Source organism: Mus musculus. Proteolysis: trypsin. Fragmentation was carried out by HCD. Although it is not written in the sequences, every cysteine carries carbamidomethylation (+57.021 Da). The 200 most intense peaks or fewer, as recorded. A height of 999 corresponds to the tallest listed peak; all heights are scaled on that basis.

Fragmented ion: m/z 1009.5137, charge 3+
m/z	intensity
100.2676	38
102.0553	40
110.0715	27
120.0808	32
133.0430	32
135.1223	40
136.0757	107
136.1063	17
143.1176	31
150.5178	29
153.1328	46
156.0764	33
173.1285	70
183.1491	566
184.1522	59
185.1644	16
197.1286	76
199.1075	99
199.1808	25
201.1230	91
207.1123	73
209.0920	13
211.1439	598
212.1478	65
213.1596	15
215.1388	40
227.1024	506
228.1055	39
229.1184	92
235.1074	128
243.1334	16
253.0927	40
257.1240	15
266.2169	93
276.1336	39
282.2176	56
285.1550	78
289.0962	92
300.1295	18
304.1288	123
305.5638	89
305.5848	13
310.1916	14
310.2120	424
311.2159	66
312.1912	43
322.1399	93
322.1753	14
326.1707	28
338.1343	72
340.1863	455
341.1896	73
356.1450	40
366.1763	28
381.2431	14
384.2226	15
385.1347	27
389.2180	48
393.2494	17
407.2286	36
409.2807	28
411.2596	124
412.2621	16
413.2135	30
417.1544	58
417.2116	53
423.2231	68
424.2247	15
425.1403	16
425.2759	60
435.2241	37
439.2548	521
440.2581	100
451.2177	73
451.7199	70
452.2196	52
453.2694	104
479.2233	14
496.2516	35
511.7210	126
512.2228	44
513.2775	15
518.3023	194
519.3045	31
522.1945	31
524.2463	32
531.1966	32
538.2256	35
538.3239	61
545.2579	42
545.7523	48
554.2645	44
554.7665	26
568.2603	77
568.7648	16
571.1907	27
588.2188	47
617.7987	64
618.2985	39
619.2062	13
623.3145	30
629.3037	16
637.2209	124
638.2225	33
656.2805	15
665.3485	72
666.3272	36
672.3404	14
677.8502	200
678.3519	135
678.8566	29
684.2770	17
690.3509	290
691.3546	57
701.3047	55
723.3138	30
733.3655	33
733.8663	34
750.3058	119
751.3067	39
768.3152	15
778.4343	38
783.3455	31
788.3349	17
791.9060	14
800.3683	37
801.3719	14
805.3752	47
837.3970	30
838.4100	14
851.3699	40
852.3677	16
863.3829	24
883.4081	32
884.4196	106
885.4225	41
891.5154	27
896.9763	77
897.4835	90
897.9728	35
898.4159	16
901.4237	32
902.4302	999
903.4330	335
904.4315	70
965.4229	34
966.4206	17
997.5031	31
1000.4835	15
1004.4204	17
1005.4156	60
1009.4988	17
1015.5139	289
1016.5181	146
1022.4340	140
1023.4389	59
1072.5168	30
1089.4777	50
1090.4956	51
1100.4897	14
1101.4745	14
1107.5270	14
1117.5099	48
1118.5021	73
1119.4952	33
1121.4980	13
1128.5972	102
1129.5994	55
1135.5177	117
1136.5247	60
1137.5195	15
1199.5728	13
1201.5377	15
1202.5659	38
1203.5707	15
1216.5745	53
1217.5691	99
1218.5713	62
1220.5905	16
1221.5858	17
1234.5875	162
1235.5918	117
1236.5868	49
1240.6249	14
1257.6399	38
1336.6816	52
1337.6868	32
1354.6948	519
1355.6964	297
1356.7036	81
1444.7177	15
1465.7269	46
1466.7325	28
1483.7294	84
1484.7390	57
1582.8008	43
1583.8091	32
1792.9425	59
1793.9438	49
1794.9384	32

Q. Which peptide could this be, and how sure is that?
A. YASICQQNGIVPIVEPEILPDGDHDLK[Label:13C(6)]
Chance of being right: 99%
Could also be: n/a

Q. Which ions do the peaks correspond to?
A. y_1 153.13, y_2 266.22, y_3 381.24, y_4 518.30, y_6 690.35, y_7 805.38, y_8 902.43, y_9 1015.51, y_10 1128.60, y_11 1257.64, y_12 1354.69, y_12^2 677.85, y_13 1483.73, y_14 1582.80, y_14^2 791.91, y_16 1792.94, y_16^2 896.98, b_2 235.11, b_3 322.14, b_4 435.22, b_6 723.31, b_7 851.37, b_9 1022.43, b_10 1135.52, b_11 1234.59, b_13 1444.72, y_1-H2O 135.12, y_1-NH3 136.11, y_6-H2O 672.34, y_8-H2O 884.42, y_9-H2O 997.50, y_11-NH3 1240.62, y_12-H2O 1336.68, y_13-H2O 1465.73, y_13-H2O^2 733.37, b_3-H2O 304.13, b_4-H2O 417.21, b_9-H2O 1004.42, b_9-NH3 1005.42, b_10-H2O 1117.51, b_10-NH3 1118.50, b_11-H2O 1216.57, b_11-NH3 1217.57, a_2 207.11, a_4 407.23, a_10 1107.53, internal-SI-CO 173.13, internal-PI-CO 183.15, internal-IV-CO 185.16, internal-VP 197.13, internal-EP-CO 199.11, internal-SI 201.12, internal-EP-H2O 209.09, internal-PI 211.14, internal-IV 213.16, internal-EI-CO 215.14, internal-EP 227.10, internal-VE 229.12, internal-EI 243.13, internal-DH 253.09, internal-QQ 257.12, internal-NGI 285.16, internal-CQ 289.10, internal-QNG 300.13, internal-IVP 310.21, internal-PEI-H2O 322.18, internal-VEP 326.17, internal-EPE-H2O 338.13, internal-PEI 340.19, internal-EPE 356.15, internal-HDL 366.18, internal-NGIV 384.22, internal-PDGD 385.13, internal-VPIV 409.28, internal-QNGI 413.21, internal-CQQ 417.15, internal-DGDH 425.14, internal-PIVE 439.25, internal-PEIL 453.27, internal-PDGDH 522.19, internal-CQQN 531.20, internal-PDGDHD 637.22, internal-PIVEPE 665.35, immonium E 102.06, immonium H 110.07, immonium C(cam) 133.04, immonium Y 136.08, internal-PI-CO iso1 184.15, internal-PI iso1 212.15, internal-EP iso1 228.11, internal-IVP iso1 311.22, internal-PEI iso1 341.19, internal-PIVE iso1 440.26, y_4 iso1 519.30, internal-PDGDHD iso1 638.22, y_12^2 iso1 678.35, y_12^2 iso2 678.86, y_6 iso1 691.35, y_13-H2O^2 iso1 733.87, b_7 iso1 852.37, y_8-H2O iso1 885.42, y_16^2 iso1 897.48, y_8 iso1 903.43, y_8 iso2 904.43, y_9 iso1 1016.52, b_9 iso1 1023.44, y_10 iso1 1129.60, b_10 iso1 1136.52, b_10 iso2 1137.52, b_11-NH3 iso1 1218.57, b_11 iso1 1235.59, b_11 iso2 1236.59, y_12-H2O iso1 1337.69, y_12 iso1 1355.70, y_12 iso2 1356.70, y_13-H2O iso1 1466.73, y_13 iso1 1484.74, y_14 iso1 1583.81, y_16 iso1 1793.94, y_16 iso2 1794.94

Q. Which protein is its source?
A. Fructose-bisphosphate aldolase C (Aldoc, P05063), residues 174 to 200 (shared; other genes: 2).

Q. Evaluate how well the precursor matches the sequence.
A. Calculated m/z: 1009.5127; error: +1.0 ppm.

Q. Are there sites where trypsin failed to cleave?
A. Missed sites: 0.

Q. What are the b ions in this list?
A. b2, b3, b4, b6, b7, b9, b10, b11 and b13.